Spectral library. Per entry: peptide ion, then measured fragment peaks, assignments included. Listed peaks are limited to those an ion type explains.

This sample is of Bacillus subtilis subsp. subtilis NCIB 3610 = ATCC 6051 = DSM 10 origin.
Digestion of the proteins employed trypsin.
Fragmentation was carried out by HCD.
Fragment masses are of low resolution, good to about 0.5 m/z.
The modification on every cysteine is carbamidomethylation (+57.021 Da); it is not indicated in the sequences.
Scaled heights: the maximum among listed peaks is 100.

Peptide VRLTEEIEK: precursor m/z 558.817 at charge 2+
picco 239.18 int. 12 (b2-17)
picco 256.15 int. 8 (b2)
picco 258.15 int. 43 (y2-18)
picco 276.15 int. 28 (y2)
picco 341.27 int. 5 (a3)
picco 369.14 int. 6 (b3)
picco 389.25 int. 10 (y3)
picco 518.33 int. 6 (y4)
picco 549.95 int. 21 (p-18(2+))
picco 599.29 int. 22 (b5)
picco 600.35 int. 4 (b5 13C)
picco 700.27 int. 19 (a6)
picco 728.28 int. 100 (b6)
picco 729.37 int. 23 (b6 13C)
picco 813.41 int. 15 (a7)
picco 841.33 int. 45 (b7)
picco 842.37 int. 19 (b7 13C)
picco 861.42 int. 5 (y7)
picco 942.43 int. 21 (a8)
picco 970.47 int. 42 (b8)
picco 971.52 int. 19 (b8 13C)
Match confidence: 99%